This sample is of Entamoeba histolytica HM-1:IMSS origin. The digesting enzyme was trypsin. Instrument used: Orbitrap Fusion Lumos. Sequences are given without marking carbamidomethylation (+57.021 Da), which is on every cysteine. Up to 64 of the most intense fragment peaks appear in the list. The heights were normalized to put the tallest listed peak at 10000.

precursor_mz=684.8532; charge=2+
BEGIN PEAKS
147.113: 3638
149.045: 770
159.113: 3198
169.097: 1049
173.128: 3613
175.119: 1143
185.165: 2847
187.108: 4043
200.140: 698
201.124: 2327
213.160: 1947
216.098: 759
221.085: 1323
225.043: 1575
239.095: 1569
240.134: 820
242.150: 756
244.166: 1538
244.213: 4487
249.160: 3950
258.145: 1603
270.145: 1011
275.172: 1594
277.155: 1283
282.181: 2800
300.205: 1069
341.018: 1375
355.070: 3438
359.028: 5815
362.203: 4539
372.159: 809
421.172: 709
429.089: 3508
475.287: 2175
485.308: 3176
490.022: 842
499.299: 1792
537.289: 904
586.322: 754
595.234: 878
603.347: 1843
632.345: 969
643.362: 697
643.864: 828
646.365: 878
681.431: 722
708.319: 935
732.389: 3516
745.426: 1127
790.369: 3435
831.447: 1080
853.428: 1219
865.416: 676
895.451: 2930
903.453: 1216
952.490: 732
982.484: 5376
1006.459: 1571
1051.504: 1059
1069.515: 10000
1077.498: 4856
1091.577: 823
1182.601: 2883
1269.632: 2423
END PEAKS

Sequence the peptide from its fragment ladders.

The precursor is at m/z 684.8532, its charge is 2+, and its neutral mass is 1367.692 Da.

y ions, from the C-terminus, starting at water plus a proton (19.018):
y1 147.113: +128.095 = K
y2 275.172: +128.059 = Q
y3 362.203: +87.031 = S
y4 475.287: +113.084 = L/I
y5 603.347: +128.060 = Q
y6 732.389: +129.042 = E
y7 895.451: +163.062 = Y
y8 982.484: +87.033 = S
y9 1069.515: +87.031 = S
y10 1182.601: +113.086 = L/I
y11 1269.632: +87.031 = S
From the end of the y ladder to the whole peptide (MH+): 99.07 = V

Peptide: VSLSSYEQISQK | calculated mass: 1367.693 Da. Telling L from I takes more than these masses.

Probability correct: 99%
Assigned peaks: y1 147.113, y2 275.172, y3 362.203, y4 475.287, y5 603.347, y6 732.389, y7 895.451, y8 982.484, y9 1069.515, y10 1182.601, y11 1269.632, b2 187.108, y2-NH3 258.145, y5-NH3 586.322, y9-H2O 1051.504, b2-H2O 169.097, b3-H2O 282.181, a2 159.113, internal-SL-CO 173.128, internal-SL 201.124, internal-SQ 216.098, internal-QI 242.150, internal-YEQ 421.172